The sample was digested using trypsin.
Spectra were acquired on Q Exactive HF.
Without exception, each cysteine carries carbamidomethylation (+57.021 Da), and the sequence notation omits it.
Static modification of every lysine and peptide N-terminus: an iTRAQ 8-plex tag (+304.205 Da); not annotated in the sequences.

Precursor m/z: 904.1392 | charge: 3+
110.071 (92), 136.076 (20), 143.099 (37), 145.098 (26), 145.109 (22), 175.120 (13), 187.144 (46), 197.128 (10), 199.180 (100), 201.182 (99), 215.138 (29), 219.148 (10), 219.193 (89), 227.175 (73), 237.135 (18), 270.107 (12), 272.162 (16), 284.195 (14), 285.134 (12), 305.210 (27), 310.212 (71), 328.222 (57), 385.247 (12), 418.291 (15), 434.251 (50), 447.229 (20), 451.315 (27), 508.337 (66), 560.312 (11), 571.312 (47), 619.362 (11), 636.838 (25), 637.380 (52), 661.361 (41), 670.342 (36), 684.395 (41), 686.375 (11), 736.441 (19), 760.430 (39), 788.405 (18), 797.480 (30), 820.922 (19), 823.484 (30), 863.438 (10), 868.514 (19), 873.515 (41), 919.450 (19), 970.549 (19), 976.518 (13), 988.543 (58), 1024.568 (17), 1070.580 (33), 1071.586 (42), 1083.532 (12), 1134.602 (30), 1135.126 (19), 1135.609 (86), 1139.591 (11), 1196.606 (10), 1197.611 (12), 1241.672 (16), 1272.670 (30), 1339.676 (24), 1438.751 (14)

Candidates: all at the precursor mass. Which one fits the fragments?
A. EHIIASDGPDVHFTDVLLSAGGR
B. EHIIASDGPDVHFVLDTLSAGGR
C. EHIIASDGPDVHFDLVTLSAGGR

Selected: C, EHIIASDGPDVHFDLVTLSAGGR. Matched b and y fragment ions: 19 for A, 20 for B and 23 for C.

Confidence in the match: very high, 99%
Ion assignments: 110.071: immonium H | 175.120: y1 | 187.144: internal-TL-CO | 197.128: internal-TL-H2O | 199.180: internal-II-CO | 215.138: internal-TL | 227.175: internal-II | 237.135: internal-VH | 270.107: internal-DGP | 272.162: internal-IAS | 285.134: internal-HF | 305.210: intact tag | 434.251: b1 | 447.229: y5 | 560.312: y6 | 571.312: b2 | 636.838: y12++ | 661.361: y7 | 670.342: b10++ | 684.395: b3 | 686.375: y13++ | 760.430: y8 | 788.405: b12++ | 797.480: b4 | 820.922: y16++ | 868.514: b5 | 873.515: y9 | 919.450: b14++ | 988.543: y10 | 1070.580: b7 | 1071.586: b7 isotope | 1135.609: y11 | 1272.670: y12 | 1339.676: b10 | 1438.751: b11